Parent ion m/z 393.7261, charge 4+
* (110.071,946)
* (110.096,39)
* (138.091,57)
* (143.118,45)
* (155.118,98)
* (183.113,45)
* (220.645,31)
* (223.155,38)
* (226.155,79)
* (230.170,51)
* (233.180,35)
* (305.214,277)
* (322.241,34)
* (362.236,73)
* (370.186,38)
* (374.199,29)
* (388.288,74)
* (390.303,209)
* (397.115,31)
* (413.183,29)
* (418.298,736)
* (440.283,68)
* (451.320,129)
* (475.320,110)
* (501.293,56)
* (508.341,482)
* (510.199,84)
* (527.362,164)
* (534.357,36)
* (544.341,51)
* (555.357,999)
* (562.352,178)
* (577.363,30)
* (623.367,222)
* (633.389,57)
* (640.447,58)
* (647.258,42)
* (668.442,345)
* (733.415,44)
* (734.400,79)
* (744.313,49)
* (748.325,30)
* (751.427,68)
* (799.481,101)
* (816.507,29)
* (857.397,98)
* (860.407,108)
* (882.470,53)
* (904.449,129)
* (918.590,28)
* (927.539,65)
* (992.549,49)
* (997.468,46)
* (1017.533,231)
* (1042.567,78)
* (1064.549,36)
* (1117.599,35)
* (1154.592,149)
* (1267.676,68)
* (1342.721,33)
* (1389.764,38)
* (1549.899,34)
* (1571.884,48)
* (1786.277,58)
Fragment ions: 110.071 (Imm-H), 305.214 (intact tag), 390.303 (a1), 397.115 (int. ME(na)N), 418.298 (b1), 451.320 (y1), 527.362 (a2), 555.357 (b2), 640.447 (a3), 668.442 (b3), 904.449 (y5), 1017.533 (y6), 1154.592 (y7), 1571.884 (p)
Peptide candidates:
1) (tmtpro)-LHIGMENK(tmtpro) and a sodium ion in place of a proton (+21.982 Da), position not fixed by the fragments: 90%
Neutral mass: 1570.875 Da

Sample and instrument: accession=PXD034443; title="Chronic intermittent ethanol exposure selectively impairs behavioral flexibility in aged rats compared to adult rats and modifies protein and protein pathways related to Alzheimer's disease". Organism(s): Rattus norvegicus. Digestion enzyme: trypsin. The experiment used Q Exactive HF as its mass spectrometer.